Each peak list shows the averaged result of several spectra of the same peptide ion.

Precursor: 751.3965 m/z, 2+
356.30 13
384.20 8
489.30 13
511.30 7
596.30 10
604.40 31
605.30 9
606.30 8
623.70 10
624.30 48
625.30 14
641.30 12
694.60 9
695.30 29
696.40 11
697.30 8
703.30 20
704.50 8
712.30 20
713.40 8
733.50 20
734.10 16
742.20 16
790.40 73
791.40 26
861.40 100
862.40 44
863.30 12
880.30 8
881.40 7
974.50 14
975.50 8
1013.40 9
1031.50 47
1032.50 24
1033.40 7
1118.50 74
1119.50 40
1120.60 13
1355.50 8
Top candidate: VGNISGIASVDDQVK
Estimated probability: 0.99
Elemental formula: C63H108N18O24 | Theoretical neutral mass: 1500.7784 Da | Bond coverage: 9 of 14
Fragment matches: 861.40 y8+, 1118.50 y11+, 790.40 y7+, 624.30 b7-NH3+, 1031.50 y10+, 862.40 y8+ iso1, 1119.50 y11+ iso1, 604.40 y5+, 695.30 b8-NH3+, 791.40 y7+ iso1, 1032.50 y10+ iso1, 703.30 y6+, 712.30 b8+, 742.20 prec-H2O++, 625.30 b7-NH3+ iso1, 974.50 y9+, 489.30 y4+, 356.30 a4+ or y3-H2O+, 641.30 b7+, 696.40 b8-NH3+ iso1, 605.30 y5+ iso1, 1013.40 b11+, 975.50 y9+ iso1, 1355.50 b14+, 713.40 b8+ iso1, 384.20 b4+, 880.30 b10-H2O+, 511.30 b6-NH3+

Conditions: The sample material stems from Escherichia coli. Precursor fragmentation: CID. Expect fragment mass errors of up to 0.5 m/z.